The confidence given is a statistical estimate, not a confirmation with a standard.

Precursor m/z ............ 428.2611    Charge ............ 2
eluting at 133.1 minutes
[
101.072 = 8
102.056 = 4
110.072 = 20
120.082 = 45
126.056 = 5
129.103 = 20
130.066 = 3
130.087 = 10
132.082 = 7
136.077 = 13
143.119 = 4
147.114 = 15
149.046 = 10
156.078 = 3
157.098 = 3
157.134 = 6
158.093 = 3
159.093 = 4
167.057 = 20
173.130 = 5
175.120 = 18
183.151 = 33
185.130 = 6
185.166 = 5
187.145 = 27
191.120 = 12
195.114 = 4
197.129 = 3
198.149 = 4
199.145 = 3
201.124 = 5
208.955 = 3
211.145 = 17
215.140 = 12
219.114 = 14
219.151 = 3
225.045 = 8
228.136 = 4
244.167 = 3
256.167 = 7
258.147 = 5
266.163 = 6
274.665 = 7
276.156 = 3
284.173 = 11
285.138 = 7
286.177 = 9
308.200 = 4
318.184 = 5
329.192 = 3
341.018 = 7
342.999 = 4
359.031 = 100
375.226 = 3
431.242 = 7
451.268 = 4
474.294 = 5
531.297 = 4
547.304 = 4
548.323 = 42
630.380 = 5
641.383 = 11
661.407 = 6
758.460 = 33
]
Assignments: 136.077 -> imm Y; 158.093 -> y1-NH3; 175.120 -> y1; 195.114 -> b2; 274.665 -> y4 2+; 308.200 -> b3; 451.268 -> y3; 531.297 -> y4-NH3; 548.323 -> y4; 661.407 -> y5; 758.460 -> y6
Possible identities:
1) PPLPLYR [0.98]
Precursor error: +7.3 ppm | Share of listed intensity explained: 20% | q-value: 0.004 | Protein match: Succinate dehydrogenase assembly factor 3, mitochondrial (SDH7, Q59L89) | Position in protein: 23-29 | Species: Candida albicans | Specificity: one end was not made by the enzyme

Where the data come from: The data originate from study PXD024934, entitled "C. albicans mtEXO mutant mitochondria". organism=Candida albicans. Digestion of the proteins employed trypsin. Spectra were recorded on LTQ Orbitrap Elite using HCD fragmentation.